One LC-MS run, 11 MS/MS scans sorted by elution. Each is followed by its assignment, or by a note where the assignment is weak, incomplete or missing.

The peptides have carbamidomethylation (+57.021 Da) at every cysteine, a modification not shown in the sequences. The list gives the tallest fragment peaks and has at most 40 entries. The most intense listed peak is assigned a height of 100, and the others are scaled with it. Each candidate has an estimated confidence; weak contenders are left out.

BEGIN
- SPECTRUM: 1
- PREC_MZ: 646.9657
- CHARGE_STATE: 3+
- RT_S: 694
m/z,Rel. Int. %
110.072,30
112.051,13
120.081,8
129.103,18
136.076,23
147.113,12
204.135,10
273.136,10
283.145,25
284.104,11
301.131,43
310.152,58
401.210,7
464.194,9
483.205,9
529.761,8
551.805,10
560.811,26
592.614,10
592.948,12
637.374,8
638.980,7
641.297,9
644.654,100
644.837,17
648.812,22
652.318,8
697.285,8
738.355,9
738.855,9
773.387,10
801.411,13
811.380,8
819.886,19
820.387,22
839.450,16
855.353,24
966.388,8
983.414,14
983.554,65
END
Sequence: YHYSSLNN(+0.98)GTPKEENGK (0.70) / YHYSSLN(+0.98)NGTPKEENGK (0.15)
Measured neutral mass: 1937.875 Da
Interpreted peaks (first sequence): 301.131 b2, 110.072 Imm-H, 136.076 Imm-Y, 820.387 y15^2+ isotope, 819.886 y15^2+, 129.103 y1-18, 801.411 y7, 592.948 y16^3+ isotope, 147.113 y1, 204.135 y2, 273.136 a2, 592.614 y16^3+, 464.194 b3, 641.297 prec-17^3+, 738.855 y14^2+ isotope, 738.355 y14^2+, 811.380 y15-17^2+, 401.210 y7^2+

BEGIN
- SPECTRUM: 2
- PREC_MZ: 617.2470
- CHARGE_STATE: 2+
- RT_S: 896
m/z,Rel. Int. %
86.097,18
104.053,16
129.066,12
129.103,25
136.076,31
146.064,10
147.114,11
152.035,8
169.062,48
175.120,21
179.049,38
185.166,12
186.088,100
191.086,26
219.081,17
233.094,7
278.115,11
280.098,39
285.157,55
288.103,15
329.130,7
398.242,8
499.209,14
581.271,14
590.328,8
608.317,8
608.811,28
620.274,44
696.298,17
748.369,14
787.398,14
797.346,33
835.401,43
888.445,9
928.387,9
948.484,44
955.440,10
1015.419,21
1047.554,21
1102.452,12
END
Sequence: MSSMTDYQN(+0.98)R (0.80) / MSSMTDYQ(+0.98)NR (0.15)
Measured neutral mass: 1232.479 Da
Interpreted peaks (first sequence): 797.346 y6, 136.076 Imm-Y, 191.086 a2, 1015.419 y8, 175.120 y1, 219.081 b2, 696.298 y5, 104.053 Imm-M, 288.103 b3-18, 581.271 y4, 499.209 y8-18^2+, 1102.452 y9, 278.115 a3, 928.387 y7

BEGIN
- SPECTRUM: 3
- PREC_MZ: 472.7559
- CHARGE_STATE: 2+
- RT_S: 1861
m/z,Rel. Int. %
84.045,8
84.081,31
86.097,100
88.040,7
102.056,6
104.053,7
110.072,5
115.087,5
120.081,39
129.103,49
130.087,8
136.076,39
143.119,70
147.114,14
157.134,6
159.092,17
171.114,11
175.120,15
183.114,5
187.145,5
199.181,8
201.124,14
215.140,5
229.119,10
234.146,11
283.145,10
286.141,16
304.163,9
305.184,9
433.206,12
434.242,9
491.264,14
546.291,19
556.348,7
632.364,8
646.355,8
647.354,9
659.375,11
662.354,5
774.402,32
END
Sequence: SPTIIEER (0.90)
Measured neutral mass: 943.497 Da
Termini: one end was not made by the enzyme
Interpreted peaks: 86.097 Imm-L/I, 546.291 y4, 286.141 b3, 175.120 y1, 433.206 y3, 659.375 y5, 304.163 y2, 84.045 Imm-E-18, 102.056 Imm-E

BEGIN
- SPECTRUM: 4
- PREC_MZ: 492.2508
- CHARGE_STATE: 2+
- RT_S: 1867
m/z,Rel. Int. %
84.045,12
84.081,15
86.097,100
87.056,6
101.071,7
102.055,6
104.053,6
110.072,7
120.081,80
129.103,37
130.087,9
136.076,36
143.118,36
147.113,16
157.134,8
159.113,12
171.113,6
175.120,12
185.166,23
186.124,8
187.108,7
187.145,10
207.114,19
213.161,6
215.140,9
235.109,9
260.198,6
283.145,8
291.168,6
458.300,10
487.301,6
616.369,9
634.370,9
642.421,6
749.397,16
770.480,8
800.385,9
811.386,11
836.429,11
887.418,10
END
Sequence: FSDFQIAR (0.90)
Measured neutral mass: 982.487 Da
Termini: one end was not made by the enzyme
Interpreted peaks: 86.097 Imm-L/I, 120.081 Imm-F, 207.114 a2, 749.397 y6, 175.120 y1, 84.045 Imm-Q-17, 836.429 y7, 634.370 y5, 235.109 b2, 101.071 Imm-Q, 487.301 y4

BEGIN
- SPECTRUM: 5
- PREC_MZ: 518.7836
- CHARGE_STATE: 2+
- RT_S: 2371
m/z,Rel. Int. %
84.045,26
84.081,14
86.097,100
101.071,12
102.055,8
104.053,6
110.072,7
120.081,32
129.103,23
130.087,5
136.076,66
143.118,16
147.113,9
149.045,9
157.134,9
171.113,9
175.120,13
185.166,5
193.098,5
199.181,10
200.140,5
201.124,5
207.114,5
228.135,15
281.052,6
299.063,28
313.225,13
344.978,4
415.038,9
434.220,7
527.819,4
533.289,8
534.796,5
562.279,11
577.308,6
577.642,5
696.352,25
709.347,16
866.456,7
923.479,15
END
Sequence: IGGIYMLNR (0.99)
Measured neutral mass: 1035.553 Da
Termini: one end was not made by the enzyme
Interpreted peaks: 86.097 Imm-L/I, 136.076 Imm-Y, 696.352 y5, 143.118 a2, 923.479 y8, 228.135 b3, 175.120 y1, 171.113 b2, 533.289 y4, 866.456 y7, 104.053 Imm-M, 200.140 a3

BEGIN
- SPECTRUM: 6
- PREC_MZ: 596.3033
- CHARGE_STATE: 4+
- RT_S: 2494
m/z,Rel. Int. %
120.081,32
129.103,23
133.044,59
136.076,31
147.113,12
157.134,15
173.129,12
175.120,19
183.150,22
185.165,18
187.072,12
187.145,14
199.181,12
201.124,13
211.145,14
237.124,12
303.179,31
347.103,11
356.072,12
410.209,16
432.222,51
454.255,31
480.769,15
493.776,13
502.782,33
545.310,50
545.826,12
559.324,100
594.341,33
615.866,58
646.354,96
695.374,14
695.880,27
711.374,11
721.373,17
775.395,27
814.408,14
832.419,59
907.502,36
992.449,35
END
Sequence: no reliable match
Measured neutral mass: 2381.184 Da

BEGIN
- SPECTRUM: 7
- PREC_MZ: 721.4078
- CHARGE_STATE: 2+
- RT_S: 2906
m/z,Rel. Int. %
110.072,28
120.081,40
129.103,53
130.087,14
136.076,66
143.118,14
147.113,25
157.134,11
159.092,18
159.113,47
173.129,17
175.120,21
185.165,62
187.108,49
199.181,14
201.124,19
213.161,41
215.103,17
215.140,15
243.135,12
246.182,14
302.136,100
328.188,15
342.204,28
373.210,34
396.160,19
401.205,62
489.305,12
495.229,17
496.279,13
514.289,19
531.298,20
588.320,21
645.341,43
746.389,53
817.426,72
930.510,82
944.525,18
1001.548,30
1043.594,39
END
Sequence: VIEVGPCVVTQIK (0.99)
Measured neutral mass: 1440.801 Da
Termini: one end was not made by the enzyme
Interpreted peaks: 185.165 a2, 129.103 y1-18, 213.161 b2, 1001.548 y9, 342.204 b3, 147.113 y1, 944.525 y8, 130.087 y1-17, 489.305 y4

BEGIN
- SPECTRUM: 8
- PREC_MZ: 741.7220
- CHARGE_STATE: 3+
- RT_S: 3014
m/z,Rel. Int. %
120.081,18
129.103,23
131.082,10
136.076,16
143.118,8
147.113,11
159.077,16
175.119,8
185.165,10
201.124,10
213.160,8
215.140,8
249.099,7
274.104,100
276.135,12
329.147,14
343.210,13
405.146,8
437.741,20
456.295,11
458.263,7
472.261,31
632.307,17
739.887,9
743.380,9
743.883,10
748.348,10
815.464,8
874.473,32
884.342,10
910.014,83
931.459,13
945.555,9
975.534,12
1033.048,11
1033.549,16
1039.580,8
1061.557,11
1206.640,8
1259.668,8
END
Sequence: no peptide assigned
Measured neutral mass: 2222.144 Da

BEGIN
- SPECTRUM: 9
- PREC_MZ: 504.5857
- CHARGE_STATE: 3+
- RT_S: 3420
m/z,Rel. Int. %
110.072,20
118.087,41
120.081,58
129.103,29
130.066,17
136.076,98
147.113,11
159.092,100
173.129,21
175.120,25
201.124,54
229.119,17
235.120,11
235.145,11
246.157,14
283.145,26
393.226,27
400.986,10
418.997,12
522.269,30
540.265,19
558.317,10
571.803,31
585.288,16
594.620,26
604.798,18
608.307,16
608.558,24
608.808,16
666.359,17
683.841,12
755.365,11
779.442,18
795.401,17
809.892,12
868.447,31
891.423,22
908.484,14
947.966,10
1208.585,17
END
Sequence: YFGLHHLPEGGWV (0.70)
Measured neutral mass: 1510.735 Da
Interpreted peaks: 159.092 Imm-W, 136.076 Imm-Y, 120.081 Imm-F, 118.087 y1, 868.447 b7, 283.145 a2, 110.072 Imm-H, 604.798 b11^2+, 1208.585 b11, 755.365 b6

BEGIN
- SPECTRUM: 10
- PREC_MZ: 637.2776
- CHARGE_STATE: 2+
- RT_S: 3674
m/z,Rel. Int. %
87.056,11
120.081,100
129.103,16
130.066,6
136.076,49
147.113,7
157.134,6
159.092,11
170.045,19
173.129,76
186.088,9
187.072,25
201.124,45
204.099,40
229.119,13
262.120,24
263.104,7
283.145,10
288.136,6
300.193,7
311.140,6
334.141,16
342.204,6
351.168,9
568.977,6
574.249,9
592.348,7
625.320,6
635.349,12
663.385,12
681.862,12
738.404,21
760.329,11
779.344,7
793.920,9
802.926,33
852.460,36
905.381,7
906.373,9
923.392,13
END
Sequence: IGSNSDWYFNA (0.90)
Measured neutral mass: 1272.541 Da
Termini: one end was not made by the enzyme
Interpreted peaks: 120.081 Imm-F, 136.076 Imm-Y, 204.099 y2, 187.072 y2-17, 262.120 internal FN, 334.141 y3-17, 923.392 b8, 87.056 Imm-N, 159.092 Imm-W, 760.329 b7, 283.145 internal YF-28, 574.249 b6, 351.168 y3, 186.088 y2-18, 906.373 b8-17, 905.381 b8-18, 311.140 internal YF

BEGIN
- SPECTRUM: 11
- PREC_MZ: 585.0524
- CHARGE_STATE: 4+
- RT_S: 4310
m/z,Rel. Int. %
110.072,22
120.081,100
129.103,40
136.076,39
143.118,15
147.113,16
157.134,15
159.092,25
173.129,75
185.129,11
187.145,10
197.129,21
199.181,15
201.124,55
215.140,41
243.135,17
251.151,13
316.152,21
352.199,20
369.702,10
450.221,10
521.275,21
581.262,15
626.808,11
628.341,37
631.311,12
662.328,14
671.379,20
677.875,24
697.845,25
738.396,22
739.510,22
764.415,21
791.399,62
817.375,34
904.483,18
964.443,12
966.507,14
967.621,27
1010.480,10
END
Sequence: ELYKDADFVTLHLPLMDSTK via the M+1 peak (0.90)
Measured neutral mass: 2336.180 Da (M+1 peak)
Interpreted peaks: 120.081 Imm-F, 173.129 internal VT-28, 791.399 y7, 201.124 internal VT, 215.140 a2, 129.103 y1-18, 136.076 Imm-Y, 628.341 y11^2+, 817.375 b7-18, 677.875 y12^2+, 110.072 Imm-H, 521.275 y9^2+, 352.199 internal TLH, 904.483 y8, 243.135 b2, 147.113 y1, 581.262 y5, 251.151 internal LH, 631.311 b5-18, 964.443 b8-18, 450.221 y4

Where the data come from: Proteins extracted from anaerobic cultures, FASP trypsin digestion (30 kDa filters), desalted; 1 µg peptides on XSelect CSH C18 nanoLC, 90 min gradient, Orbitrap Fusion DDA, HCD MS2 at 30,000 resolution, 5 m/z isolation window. Sample details: organism: mouse cecal microbiota; treatment: 100% U-13C glucose labelling; medium: deoxygenated M9 medium with 0.3 g/L sodium thioglycolate; setting: anaerobic incubation. Digestion was done with trypsin. Instrument used: Orbitrap Fusion Lumos. Fragmentation used: HCD.